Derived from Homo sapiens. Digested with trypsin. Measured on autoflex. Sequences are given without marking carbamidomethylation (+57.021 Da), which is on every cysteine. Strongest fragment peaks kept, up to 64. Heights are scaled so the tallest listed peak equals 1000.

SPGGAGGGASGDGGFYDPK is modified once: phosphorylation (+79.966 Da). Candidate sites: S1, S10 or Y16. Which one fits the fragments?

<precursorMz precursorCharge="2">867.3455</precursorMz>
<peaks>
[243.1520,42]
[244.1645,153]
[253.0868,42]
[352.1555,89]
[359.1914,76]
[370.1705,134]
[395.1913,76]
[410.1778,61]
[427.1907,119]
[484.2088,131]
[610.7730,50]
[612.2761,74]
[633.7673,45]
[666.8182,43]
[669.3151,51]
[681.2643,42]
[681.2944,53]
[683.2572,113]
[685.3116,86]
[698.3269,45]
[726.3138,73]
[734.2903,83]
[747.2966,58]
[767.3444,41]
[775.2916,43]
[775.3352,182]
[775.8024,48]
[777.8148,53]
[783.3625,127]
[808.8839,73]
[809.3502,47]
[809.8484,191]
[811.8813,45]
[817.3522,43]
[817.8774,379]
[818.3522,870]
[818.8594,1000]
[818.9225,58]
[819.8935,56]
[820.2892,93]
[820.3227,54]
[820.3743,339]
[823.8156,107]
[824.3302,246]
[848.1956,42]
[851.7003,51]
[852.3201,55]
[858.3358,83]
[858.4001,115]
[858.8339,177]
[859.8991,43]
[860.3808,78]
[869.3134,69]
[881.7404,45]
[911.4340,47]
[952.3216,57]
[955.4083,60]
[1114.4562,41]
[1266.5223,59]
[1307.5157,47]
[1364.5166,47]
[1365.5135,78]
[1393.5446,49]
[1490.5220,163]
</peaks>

Site assignment: S10 (SPGGAGGGAS[+79.9663]GDGGFYDPK). Placement on S10 fits y5 at 669.3151, y7 at 783.3625 and y9 at 955.4083; placement on Y16 does not. The ion evidence from b5 at 370.1705, b6 at 427.1907 and b7 at 484.2088 matches a modified S10 and not a modification on S1.

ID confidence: 99%
Fragment ions: {"y2": 244.1645, "b5-H2O": 352.1555, "y3": 359.1914, "b5": 370.1705, "b6": 427.1907, "b7": 484.2088, "b9": 612.2761, "y14-H3PO4²⁺": 633.7673, "y5": 669.3151, "b10-H3PO4": 681.2944, "y17-H3PO4²⁺": 726.3138, "y17²⁺": 775.2916, "y7": 783.3625, "prec-H3PO4²⁺": 818.3522, "prec-H3PO4²⁺ iso1": 818.8594, "y18²⁺": 823.8156, "prec-H2O²⁺": 858.3358, "prec-NH3²⁺": 858.8339, "y9": 955.4083, "b15-H3PO4": 1114.4562, "y14-H3PO4": 1266.5223, "y13": 1307.5157, "y14": 1364.5166, "y14 iso1": 1365.5135, "b17": 1490.5220}